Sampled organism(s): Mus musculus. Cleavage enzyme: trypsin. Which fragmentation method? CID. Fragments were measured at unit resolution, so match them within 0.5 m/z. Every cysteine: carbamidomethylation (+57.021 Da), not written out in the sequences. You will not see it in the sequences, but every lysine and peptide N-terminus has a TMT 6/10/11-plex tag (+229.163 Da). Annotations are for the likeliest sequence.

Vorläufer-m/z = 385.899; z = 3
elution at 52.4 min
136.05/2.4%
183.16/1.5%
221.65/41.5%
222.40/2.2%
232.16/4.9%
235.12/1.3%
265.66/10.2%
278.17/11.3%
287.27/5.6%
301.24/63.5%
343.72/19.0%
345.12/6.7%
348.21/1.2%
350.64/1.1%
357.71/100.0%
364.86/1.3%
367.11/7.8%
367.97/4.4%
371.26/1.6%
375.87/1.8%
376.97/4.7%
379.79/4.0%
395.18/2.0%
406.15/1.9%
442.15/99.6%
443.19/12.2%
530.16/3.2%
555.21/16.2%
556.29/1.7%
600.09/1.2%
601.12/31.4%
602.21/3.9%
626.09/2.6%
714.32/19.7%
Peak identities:
136.05	imm. Y
221.65	y4^2
232.16	y2
265.66	b2^2
278.17	y5^2
301.24	b3^2
345.12	y3
357.71	b4^2
367.11	b1
379.79	parent-H2O^3
395.18	y7^2
442.15	y4
443.19	y4 13C
530.16	b2
555.21	y5
556.29	y5 13C
601.12	b3
602.21	b3 13C
714.32	b4
Hits:
1. HYALPLGR, probability 0.99
Calculated monoisotopic mass: 1154.6763 Da
Cleavages seen: 6 of 7
Protein: Small ribosomal subunit protein eS8 (Rps8, P62242)
Location: 116-123
Specificity: one end was not made by the enzyme
Residues the ladder does not order: G7-R8